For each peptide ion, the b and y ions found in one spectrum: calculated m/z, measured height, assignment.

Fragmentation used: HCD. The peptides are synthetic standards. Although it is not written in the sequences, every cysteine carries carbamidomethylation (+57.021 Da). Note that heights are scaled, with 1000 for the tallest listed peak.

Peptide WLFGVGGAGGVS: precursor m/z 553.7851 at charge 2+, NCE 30
<pre>
    106.050 = 1000 <y1>
    902.452 = 718 <b10>
    300.171 = 402 <b2>
    504.241 = 364 <y7>
    205.118 = 309 <y2>
    717.372 = 236 <b7>
    603.329 = 235 <b5>
    788.409 = 122 <b8>
    845.430 = 119 <b9>
    319.161 = 110 <y4>
    660.350 = 106 <b6>
    447.239 = 94 <b3>
</pre>

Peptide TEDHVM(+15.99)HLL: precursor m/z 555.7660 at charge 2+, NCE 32
<pre>
    433.677 = 1000 <b7 2+>
    866.346 = 839 <b7>
    729.287 = 709 <b6>
    582.252 = 380 <b5>
    245.186 = 314 <y2>
    483.183 = 299 <b4>
    231.098 = 267 <b2>
    382.245 = 193 <y3>
    440.721 = 191 <y7 2+>
    880.435 = 153 <y7>
    529.280 = 137 <y4>
    132.102 = 117 <y1>
    346.124 = 106 <b3>
    383.207 = 104 <y6 2+>
    628.349 = 101 <y5>
    765.408 = 93 <y6>
    505.242 = 56 <y8 2+>
    365.147 = 49 <b6 2+>
</pre>

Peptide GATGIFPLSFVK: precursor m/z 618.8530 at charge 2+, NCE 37
<pre>
    690.419 = 1000 <y6>
    837.487 = 710 <y7>
    480.282 = 391 <y4>
    287.135 = 204 <b4>
    393.250 = 193 <y3>
    147.113 = 167 <y1>
    230.114 = 150 <b3>
    129.066 = 146 <b2>
    246.181 = 141 <y2>
    1007.592 = 130 <y9>
    345.713 = 103 <y6 2+>
    593.366 = 90 <y5>
    950.571 = 64 <y8>
    400.219 = 54 <b5>
    419.247 = 42 <y7 2+>
    547.287 = 24 <b6>
    1108.640 = 18 <y10>
    844.456 = 5 <b9>
</pre>

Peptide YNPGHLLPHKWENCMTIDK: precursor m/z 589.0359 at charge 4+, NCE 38
<pre>
    262.140 = 1000 <y2>
    147.113 = 694 <y1>
    278.114 = 498 <b2>
    476.271 = 406 <y4>
    1196.507 = 368 <y9>
    375.224 = 254 <y3>
    1010.428 = 222 <y8>
    662.805 = 112 <y10 2+>
    881.386 = 105 <y7>
    607.312 = 102 <y5>
    779.861 = 101 <y12 2+>
    731.334 = 94 <y11 2+>
    795.415 = 89 <b7>
    1324.602 = 66 <y10>
</pre>

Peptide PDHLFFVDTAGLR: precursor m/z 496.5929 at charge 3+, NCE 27
<pre>
    632.336 = 1000 <y6>
    757.367 = 628 <b6>
    517.309 = 430 <y5>
    610.298 = 406 <b5>
    345.224 = 401 <y3>
    416.262 = 390 <y4>
    463.230 = 208 <b4>
    379.187 = 178 <b6 2+>
    731.405 = 157 <y7>
    486.235 = 155 <b8 2+>
    350.146 = 103 <b3>
    175.119 = 90 <y1>
    259.158 = 78 <y5 2+>
    971.462 = 74 <b8>
    536.759 = 69 <b9 2+>
    878.473 = 69 <y8>
    856.435 = 67 <b7>
    305.653 = 66 <b5 2+>
    288.203 = 54 <y2>
    638.346 = 38 <y11 2+>
</pre>

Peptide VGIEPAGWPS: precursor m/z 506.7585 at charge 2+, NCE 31
<pre>
    203.103 = 1000 <y2>
    270.181 = 590 <b3>
    614.293 = 574 <y6>
    399.224 = 374 <b4>
    810.414 = 339 <b8>
    157.097 = 226 <b2>
    624.335 = 168 <b7>
    743.336 = 125 <y7>
    389.182 = 90 <y3>
    567.314 = 77 <b6>
</pre>